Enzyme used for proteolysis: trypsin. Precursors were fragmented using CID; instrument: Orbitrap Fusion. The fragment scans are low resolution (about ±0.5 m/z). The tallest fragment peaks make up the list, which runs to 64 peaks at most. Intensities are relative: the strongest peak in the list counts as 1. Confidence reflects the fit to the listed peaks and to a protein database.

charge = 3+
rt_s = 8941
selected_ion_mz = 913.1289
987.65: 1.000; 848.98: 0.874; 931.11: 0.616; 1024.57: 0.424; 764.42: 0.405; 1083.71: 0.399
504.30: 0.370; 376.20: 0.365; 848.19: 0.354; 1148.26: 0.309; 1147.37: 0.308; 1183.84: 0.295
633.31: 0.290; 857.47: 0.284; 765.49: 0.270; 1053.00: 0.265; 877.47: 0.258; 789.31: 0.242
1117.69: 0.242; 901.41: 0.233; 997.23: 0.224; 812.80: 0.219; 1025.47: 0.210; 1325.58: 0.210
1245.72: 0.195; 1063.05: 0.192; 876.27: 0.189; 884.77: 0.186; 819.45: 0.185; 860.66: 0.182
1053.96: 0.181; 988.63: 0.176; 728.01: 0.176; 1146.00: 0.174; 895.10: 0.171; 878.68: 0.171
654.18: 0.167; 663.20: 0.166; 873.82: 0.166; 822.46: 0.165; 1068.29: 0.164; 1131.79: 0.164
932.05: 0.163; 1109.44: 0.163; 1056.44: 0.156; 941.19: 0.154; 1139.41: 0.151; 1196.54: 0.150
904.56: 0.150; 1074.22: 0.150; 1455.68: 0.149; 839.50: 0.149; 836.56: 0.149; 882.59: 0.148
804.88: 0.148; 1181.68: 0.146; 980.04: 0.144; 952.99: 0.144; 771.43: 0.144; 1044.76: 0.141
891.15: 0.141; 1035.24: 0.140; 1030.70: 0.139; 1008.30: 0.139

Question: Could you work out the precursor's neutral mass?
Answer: (m/z − 1.00728) × 3 = 2736.365 Da.

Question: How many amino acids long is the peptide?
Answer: Residues: 21.

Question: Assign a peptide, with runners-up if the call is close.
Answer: (tmt)-YTDVSSAADSVESTAFIMEQK(tmt) (firm, 99%)

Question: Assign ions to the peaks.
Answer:
y(1) 376.20
y(2) 504.30
y(3) 633.31
b(11) 2+ 663.20
b(12) 2+ 728.01
y(4) 764.42
b(13) 2+ 771.43
b(14)-H2O 2+ 812.80
y(13) 2+ or b(15) 2+ 857.47
y(5) 877.47
b(16) 2+ 931.11
b(17) 2+ 987.65
y(6) 1024.57
y(6) iso1 1025.47
b(18) 2+ 1053.00
b(19) 2+ 1117.69
b(9) 1139.41
b(20) 2+ 1181.68
y(8) 1196.54
b(11) 1325.58

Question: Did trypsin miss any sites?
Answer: No, none.

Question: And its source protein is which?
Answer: Cordon-bleu protein-like 1 (COBLL1, Q53SF7), residues 30 to 50.

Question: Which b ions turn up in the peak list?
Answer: b9, b11, b12, b13, b16, b17, b18, b19 and b20.

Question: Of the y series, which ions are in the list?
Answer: y1, y2, y3, y4, y5, y6 and y8.